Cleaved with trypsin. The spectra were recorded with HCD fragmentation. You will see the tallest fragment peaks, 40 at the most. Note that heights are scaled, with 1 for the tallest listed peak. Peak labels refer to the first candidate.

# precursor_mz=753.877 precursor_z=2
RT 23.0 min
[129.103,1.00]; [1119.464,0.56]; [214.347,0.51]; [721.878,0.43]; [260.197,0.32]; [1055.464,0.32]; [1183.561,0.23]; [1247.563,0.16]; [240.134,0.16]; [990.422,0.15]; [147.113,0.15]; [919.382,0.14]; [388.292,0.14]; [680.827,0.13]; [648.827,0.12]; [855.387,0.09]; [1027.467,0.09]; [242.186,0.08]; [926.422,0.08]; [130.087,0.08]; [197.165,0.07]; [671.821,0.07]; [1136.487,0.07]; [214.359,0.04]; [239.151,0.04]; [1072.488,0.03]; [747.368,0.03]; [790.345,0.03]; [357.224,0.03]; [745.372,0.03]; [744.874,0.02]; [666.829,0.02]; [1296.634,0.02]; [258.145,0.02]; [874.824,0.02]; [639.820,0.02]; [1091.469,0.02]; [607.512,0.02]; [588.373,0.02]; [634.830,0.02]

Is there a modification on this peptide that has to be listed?
Yes, the peptide is modified: oxidation on M4.

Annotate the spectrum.
m/z 147.11: y1 +K
m/z 260.20: y2 +L
m/z 388.29: y3 +K
m/z 588.37: y5 +AE
m/z 790.35: b6
m/z 919.38: b7 +E
m/z 990.42: b8 +A
m/z 1119.46: b9 +E
m/z 1247.56: b10 +K
m/z 680.83: b11²⁺ +L
m/z 129.10: y1-H2O
m/z 130.09: y1-NH3
m/z 242.19: y2-H2O
m/z 239.15: b2-NH3
m/z 855.39: b7-CH4SO
m/z 926.42: b8-CH4SO
m/z 1055.46: b9-CH4SO
m/z 1183.56: b10-CH4SO
m/z 671.82: b11-H2O²⁺
m/z 357.22: a3
m/z 1091.47: a9
m/z 721.88: precursor-CH4SO²⁺
m/z 744.87: precursor-H2O²⁺
m/z 745.37: precursor-NH3²⁺

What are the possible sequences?
VREM[+15.9949]EEEAEKLK
Certainty: 0.99

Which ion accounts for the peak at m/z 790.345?
You are looking at b6 at m/z 790.345, which corresponds to the first 6 residues (VREMEE), charge 1+.

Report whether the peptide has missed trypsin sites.
Missed cleavage count: 2; located after R2 and K10.